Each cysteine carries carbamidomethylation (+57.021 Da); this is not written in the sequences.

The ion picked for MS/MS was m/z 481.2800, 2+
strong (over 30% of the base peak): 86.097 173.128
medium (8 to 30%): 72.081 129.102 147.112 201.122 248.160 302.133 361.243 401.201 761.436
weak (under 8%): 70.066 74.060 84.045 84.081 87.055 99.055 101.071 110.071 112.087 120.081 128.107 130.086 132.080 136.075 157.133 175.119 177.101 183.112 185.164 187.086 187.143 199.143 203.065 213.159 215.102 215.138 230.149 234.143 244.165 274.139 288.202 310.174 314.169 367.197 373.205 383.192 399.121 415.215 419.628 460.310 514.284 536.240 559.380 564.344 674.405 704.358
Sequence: SLSDVVITK (prob. 99%)
PTMs: none | Formula: C42H76N10O15 | Share of listed intensity explained: 81% | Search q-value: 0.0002 | Organism: Nitrospira moscoviensis
Fragment assignments:
- 72.081: V immonium
- 74.060: T immonium
- 84.081: K-NH3 immonium
- 86.097: L/I immonium
- 129.102: y1-H2O
- 130.086: y1-NH3
- 147.112: y1
- 173.128: a2
- 183.112: b2-H2O
- 185.164: int VI-CO
- 187.143: int IT-CO
- 199.143: int VV
- 201.122: b2
- 203.065: int SD
- 213.159: int VI
- 215.102: int DV
- 215.138: int IT
- 230.149: y2-H2O
- 248.160: y2
- 302.133: int SDV
- 314.169: int DVV
- 361.243: y3
- 401.201: int SDVV
- 415.215: int LSDV
- 460.310: y4
- 559.380: y5
- 674.405: y6
- 761.436: y7

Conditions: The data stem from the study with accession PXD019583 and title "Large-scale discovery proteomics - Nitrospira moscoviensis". Sampled organism(s): Nitrospira moscoviensis. Sample details: run type: fraction series; strain: M-1; genome: NZ_CP011801.1; material: cells; medium: NOB mineral salts medium with nitrite; setting: membrane bioreactor, steady state; extract: soluble protein fraction, high pH reversed-phase fractionated; fraction: high pH fraction 3. The proteins underwent trypsin digestion. Note that the instrument was Q Exactive.